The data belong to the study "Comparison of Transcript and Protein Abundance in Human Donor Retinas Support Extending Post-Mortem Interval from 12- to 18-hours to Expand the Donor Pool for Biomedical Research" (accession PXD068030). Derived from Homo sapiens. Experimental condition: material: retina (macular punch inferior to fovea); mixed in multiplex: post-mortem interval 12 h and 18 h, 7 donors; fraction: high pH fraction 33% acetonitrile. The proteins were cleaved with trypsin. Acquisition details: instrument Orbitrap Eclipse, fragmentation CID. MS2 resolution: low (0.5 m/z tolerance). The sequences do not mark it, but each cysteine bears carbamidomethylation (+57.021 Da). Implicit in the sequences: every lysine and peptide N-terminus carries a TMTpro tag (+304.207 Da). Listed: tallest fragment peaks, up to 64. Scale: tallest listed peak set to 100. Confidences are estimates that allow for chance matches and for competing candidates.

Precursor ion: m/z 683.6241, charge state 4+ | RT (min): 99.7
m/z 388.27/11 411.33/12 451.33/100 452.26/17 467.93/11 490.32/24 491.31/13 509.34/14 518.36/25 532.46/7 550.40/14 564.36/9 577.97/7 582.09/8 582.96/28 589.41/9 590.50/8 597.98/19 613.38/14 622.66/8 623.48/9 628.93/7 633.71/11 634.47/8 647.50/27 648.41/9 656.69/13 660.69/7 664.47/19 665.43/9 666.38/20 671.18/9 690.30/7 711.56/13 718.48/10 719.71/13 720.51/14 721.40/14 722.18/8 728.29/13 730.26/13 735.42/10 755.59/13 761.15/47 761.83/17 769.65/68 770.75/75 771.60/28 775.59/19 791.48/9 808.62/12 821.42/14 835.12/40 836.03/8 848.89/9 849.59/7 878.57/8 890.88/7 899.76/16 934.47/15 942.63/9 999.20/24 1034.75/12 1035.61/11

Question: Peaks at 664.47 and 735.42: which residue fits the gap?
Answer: The step is 70.95; alanine (A) has residue mass 71.04 and matches it.

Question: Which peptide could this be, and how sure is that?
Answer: MQQEITFQQVMSQIANVK
Estimated probability: 99%

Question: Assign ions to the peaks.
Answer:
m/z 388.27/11 [?] 411.33/12 [?] 451.33/100 [y1] 452.26/17 [y1+i] 467.93/11 [?] 490.32/24 [?] 491.31/13 [?] 509.34/14 [?] 518.36/25 [?] 532.46/7 [?] 550.40/14 [y2] 564.36/9 [b2] 577.97/7 [?] 582.09/8 [?] 582.96/28 [?] 589.41/9 [?] 590.50/8 [?] 597.98/19 [y8(2+)] 613.38/14 [?] 622.66/8 [?] 623.48/9 [?] 628.93/7 [?] 633.71/11 [?] 634.47/8 [?] 647.50/27 [?] 648.41/9 [?] 656.69/13 [?] 660.69/7 [?] 664.47/19 [y3] 665.43/9 [y3+i] 666.38/20 [?] 671.18/9 [?] 690.30/7 [?] 711.56/13 [y10(2+)] 718.48/10 [y4-17] 719.71/13 [?] 720.51/14 [?] 721.40/14 [?] 722.18/8 [?] 728.29/13 [?] 730.26/13 [?] 735.42/10 [y4] 755.59/13 [?] 761.15/47 [?] 761.83/17 [?] 769.65/68 [b10(2+)] 770.75/75 [?] 771.60/28 [?] 775.59/19 [y11(2+)] 791.48/9 [?] 808.62/12 [?] 821.42/14 [b4] 835.12/40 [b11(2+)] 836.03/8 [?] 848.89/9 [y12(2+)] 849.59/7 [?] 878.57/8 [b12(2+)] 890.88/7 [?] 899.76/16 [y13(2+)] 934.47/15 [b5] 942.63/9 [b13(2+)] 999.20/24 [b14(2+)] 1034.75/12 [b15(2+)] 1035.61/11 [?]

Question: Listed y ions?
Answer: y1, y2, y3, y4, y8, y10, y11, y12 and y13.